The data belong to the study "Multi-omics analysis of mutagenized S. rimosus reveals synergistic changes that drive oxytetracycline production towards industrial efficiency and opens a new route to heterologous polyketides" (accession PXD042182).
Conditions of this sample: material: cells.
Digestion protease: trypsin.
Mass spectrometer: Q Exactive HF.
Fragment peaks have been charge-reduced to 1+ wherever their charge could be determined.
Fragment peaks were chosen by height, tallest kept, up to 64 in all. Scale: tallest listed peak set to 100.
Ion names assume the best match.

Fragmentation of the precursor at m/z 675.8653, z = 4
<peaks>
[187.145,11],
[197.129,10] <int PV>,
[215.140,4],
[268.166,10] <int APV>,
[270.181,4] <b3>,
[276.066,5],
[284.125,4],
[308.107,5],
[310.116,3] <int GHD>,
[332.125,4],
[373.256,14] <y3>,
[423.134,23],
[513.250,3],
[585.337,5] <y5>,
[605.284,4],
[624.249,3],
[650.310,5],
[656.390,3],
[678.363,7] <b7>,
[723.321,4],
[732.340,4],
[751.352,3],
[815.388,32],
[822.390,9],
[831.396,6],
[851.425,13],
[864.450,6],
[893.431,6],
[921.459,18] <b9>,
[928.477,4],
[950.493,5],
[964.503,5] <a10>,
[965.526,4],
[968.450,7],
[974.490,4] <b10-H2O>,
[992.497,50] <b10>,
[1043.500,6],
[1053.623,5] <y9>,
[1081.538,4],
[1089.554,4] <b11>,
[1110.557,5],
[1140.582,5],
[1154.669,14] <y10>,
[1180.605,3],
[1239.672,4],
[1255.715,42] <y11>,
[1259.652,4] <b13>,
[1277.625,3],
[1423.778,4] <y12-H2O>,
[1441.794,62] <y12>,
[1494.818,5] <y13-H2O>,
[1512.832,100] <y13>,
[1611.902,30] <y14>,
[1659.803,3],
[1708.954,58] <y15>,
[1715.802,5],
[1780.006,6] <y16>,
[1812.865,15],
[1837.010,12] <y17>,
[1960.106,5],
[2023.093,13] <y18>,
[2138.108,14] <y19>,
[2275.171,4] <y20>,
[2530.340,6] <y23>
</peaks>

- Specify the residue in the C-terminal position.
  It is arginine (R).

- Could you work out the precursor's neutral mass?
  In daltons, 2699.432, from (m/z − 1.00728) × 4.

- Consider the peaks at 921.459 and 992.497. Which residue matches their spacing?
  The observed gap, 71.038, agrees with the residue mass of alanine (A), 71.037.

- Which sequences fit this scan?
  AVVVGHDWGAPVAWTTAQLRPDVVR (confidence 0.99)